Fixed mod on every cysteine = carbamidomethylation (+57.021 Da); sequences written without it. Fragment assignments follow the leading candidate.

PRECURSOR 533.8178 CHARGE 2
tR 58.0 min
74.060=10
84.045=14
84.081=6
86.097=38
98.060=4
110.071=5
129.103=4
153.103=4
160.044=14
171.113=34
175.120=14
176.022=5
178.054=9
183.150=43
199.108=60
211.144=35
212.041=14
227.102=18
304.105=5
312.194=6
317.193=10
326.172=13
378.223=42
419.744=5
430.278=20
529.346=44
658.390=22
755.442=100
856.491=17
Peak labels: 175.120 -> y1+, 317.193 -> y3+, 430.278 -> y4+, 529.346 -> y5+, 658.390 -> y6+, 755.442 -> y7+, 378.223 -> y7++, 856.491 -> y8+, 211.144 -> b2+, 312.194 -> b3+, 419.744 -> y8-H2O++, 183.150 -> a2+, 171.113 -> PT-CO internal, 199.108 -> PT internal, 227.102 -> PE internal, 326.172 -> PEV internal, 74.060 -> imm. T, 84.045 -> imm. E-H2O, 86.097 -> imm. L/I
Candidate: LPTPEVLAAR
Est. probability: 0.99
Competing matches: none found
Modifications: none
Chemical formula: C48H83N13O14
Calculated mass: 1065.6182 Da
Bonds covered: 7 of 9
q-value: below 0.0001
Protein's organism: Toxoplasma gondii
Measured neutral mass: 1065.621 Da

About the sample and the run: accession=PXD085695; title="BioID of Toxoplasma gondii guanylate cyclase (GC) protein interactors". The biological material was derived from Toxoplasma gondii RH. The sample: strain: RH; material: tachyzoites (purified from human foreskin fibroblasts); treatment: biotin 160 µM; time: 18 h; medium: D10 medium on human foreskin fibroblasts; extract: streptavidin pull-down of biotinylated proteins, on-bead trypsin digest. Proteolysis: trypsin. Tandem mass spectra were obtained on Q Exactive.